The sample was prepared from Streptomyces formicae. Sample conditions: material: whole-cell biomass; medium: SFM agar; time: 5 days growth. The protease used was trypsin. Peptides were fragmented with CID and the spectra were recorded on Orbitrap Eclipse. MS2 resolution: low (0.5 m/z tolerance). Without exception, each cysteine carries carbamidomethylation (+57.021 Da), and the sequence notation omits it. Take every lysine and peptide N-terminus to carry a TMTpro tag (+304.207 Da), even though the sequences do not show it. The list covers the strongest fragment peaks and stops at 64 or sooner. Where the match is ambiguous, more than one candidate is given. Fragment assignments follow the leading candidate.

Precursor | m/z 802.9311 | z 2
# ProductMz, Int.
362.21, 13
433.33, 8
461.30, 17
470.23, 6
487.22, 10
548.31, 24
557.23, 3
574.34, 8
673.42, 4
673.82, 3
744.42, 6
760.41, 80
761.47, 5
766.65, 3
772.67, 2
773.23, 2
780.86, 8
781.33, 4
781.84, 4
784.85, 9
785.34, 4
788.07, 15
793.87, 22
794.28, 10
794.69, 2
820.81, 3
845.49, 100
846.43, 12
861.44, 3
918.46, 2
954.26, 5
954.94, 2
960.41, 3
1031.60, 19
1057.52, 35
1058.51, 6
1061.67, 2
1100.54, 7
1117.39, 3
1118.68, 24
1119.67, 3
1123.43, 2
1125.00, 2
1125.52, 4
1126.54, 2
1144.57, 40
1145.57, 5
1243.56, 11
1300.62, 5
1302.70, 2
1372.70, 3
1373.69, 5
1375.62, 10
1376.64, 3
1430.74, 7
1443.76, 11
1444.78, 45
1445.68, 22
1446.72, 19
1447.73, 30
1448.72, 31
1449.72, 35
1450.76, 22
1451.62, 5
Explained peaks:
ion	m/z
y4	487.22
y5	574.34
y7	744.42
y8	845.49
y9	960.41
y10	1057.52
y11	1144.57
y12	1243.56
b1	362.21
b2	461.30
b3	548.31
b5	760.41
b6	861.44
b7	918.46
b8	1031.60
b9	1118.68
b11	1302.70
b12	1430.74
y4-NH3	470.23
y5-NH3	557.23
b9-H2O	1100.54
a2	433.33
parent-H2O²⁺	793.87
b5 M+1	761.47
y8 M+1	846.43
y10 M+1	1058.51
b9 M+1	1119.67
y11 M+1	1145.57
Candidates:
#1 GVSPDTGLSPSQR (0.99)
Modified residues: only the fixed ones
Formula: C61[13C]7H114N18[15N]2O24
Theoretical neutral mass: 1603.8490 Da
Precursor error: -0.9 ppm
Intensity explained: 59%
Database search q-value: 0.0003
From protein: Transcriptional regulator, MarR family (KY5_0342c, A0A291Q0U7)
Location: 34-46
Stretches of unproven order: P10-S11